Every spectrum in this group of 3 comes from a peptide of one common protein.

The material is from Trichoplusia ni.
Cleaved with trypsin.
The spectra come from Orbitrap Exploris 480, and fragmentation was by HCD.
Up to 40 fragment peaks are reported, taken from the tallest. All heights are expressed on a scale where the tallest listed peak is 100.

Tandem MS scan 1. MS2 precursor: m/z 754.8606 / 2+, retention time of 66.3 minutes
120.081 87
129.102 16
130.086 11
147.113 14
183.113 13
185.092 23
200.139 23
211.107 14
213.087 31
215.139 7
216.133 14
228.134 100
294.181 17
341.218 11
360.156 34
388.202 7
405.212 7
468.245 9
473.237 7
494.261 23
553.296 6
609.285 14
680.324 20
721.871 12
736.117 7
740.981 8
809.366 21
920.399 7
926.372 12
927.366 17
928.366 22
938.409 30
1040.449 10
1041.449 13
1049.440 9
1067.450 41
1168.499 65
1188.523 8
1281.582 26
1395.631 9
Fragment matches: 147.11 y1; 294.18 y2; 494.26 y4; 609.29 y5; 680.32 y6; 809.37 y7; 938.41 y8; 1067.45 y9; 1168.50 y10; 1281.58 y11; 1395.63 y12; 228.13 b2; 341.22 b3; 129.10 y1-H2O; 130.09 y1-NH3; 405.21 y3-H2O; 920.40 y8-H2O; 1049.44 y9-H2O; 211.11 b2-NH3; 553.30 b5-H2O; 200.14 a2; 215.14 int(LT); 120.08 imm(F)
Likeliest peptide: INLTEEEADAEFK [confident, 99%]

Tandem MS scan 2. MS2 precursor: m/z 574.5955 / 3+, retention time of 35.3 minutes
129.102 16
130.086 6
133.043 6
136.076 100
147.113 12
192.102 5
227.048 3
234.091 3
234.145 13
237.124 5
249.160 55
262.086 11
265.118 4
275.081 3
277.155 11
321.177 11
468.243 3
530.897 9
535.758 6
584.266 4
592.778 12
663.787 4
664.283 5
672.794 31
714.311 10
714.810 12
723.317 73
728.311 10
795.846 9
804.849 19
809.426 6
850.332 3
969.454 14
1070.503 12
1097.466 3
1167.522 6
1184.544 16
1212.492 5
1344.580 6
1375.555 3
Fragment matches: 147.11 y1; 234.15 y2; 321.18 y3; 468.24 y4; 809.43 y7; 969.45 y8; 1070.50 y9; 535.76 y9^2; 1184.54 y10; 592.78 y10^2; 1344.58 y11; 672.79 y11^2; 723.32 y12^2; 804.85 y13^2; 277.16 b2; 129.10 y1-H2O; 130.09 y1-NH3; 1167.52 y10-NH3; 584.27 y10-NH3^2; 663.79 y11-H2O^2; 664.28 y11-NH3^2; 714.31 y12-H2O^2; 714.81 y12-NH3^2; 795.85 y13-H2O^2; 249.16 a2; 234.09 int(TC(+57.02)-CO); 237.12 int(YT-CO); 262.09 int(TC(+57.02)); 265.12 int(YT); 275.08 int(C(+57.02)N); 133.04 imm(C(cam)); 136.08 imm(Y)
Likeliest peptide: LYTC(+57.02)NTC(+57.02)GRQFSSK [confident, 99%]

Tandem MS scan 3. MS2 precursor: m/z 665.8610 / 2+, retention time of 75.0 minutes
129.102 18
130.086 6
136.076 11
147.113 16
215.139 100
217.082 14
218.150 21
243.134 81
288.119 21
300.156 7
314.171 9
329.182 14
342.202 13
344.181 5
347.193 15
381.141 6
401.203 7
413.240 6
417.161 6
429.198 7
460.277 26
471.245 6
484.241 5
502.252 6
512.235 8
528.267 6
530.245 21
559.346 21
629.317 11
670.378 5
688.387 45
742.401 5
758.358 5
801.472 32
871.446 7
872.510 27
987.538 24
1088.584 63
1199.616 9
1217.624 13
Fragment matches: 147.11 y1; 218.15 y2; 347.19 y3; 460.28 y4; 559.35 y5; 688.39 y6; 801.47 y7; 872.51 y8; 987.54 y9; 1088.58 y10; 1217.62 y11; 243.13 b2; 344.18 b3; 530.25 b5; 871.45 b8; 129.10 y1-H2O; 130.09 y1-NH3; 329.18 y3-H2O; 670.38 y6-H2O; 1199.62 y11-H2O; 512.24 b5-H2O; 215.14 a2; 502.25 a5; 217.08 int(TD); 288.12 int(TDA); 300.16 int(DAI); 314.17 int(AIE); 342.20 int(IEV); 401.20 int(TDAI); 413.24 int(AIEV); 417.16 int(ETDA); 429.20 int(DAIE); 471.25 int(EVIE)
Likeliest peptide: LETDAIEVIEAK [confident, 99%]

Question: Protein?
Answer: Zinc finger protein 613-like isoform X1 (LOC113494092, A0A7E5VIF8).

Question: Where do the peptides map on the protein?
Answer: LETDAIEVIEAK (172-183), INLTEEEADAEFK (279-291), LYTCNTCGRQFSSK (567-580).

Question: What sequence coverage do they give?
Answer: The peptides cover 39 of the 660 residues, i.e. 6%.